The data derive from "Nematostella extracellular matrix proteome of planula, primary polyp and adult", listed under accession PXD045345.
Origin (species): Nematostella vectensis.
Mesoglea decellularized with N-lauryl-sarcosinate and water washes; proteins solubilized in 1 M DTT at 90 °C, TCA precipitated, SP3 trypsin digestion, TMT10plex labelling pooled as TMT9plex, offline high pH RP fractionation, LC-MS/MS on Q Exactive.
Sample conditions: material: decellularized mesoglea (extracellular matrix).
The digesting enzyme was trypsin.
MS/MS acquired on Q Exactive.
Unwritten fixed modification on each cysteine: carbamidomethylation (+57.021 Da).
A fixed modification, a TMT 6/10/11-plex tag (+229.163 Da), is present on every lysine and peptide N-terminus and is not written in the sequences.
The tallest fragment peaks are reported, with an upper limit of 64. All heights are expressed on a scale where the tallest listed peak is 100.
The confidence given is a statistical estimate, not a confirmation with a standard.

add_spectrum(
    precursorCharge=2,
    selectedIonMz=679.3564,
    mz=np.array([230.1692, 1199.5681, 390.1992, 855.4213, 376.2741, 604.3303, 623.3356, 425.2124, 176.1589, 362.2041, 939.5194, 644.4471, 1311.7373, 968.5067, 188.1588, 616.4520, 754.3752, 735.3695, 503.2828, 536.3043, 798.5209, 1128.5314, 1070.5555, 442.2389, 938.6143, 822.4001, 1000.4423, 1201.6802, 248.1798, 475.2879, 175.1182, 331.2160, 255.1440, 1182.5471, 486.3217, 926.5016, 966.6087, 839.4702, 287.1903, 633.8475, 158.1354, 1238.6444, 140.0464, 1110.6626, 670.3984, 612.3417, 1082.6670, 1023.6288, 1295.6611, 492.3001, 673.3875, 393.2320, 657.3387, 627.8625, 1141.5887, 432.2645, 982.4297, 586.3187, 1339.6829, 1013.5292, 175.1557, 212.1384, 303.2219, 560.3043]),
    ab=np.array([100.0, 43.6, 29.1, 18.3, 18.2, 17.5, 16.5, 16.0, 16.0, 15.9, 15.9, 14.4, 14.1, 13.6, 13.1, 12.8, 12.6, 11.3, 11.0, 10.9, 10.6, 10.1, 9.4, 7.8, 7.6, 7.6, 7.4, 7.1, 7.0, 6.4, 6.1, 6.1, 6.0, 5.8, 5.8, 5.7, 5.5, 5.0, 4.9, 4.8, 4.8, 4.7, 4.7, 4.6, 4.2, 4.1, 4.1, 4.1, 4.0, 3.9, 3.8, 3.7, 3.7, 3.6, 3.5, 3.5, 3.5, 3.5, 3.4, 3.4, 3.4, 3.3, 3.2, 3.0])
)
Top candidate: CLTMSCK, very strong, 99%
Mods: only the fixed ones | Error: +1.0 ppm | Backbone bonds with an ion: 6 of 6 | Protein match: Uncharacterized protein (NEMVEDRAFT_v1g54197, A7SB26) | Protein's organism: Nematostella vectensis | Residues whose order the peaks leave open: none
Interpreted peaks:
* 230.1692 = cleaved tag
* 390.1992 = b1
* 855.4213 = y5
* 376.2741 = y1
* 604.3303 = b3
* 623.3356 = y3
* 362.2041 = a1
* 968.5067 = y6
* 754.3752 = y4
* 735.3695 = b4
* 503.2828 = b2
* 536.3043 = y2
* 822.4001 = b5
* 475.2879 = a2
* 982.4297 = b6
* 586.3187 = b3-18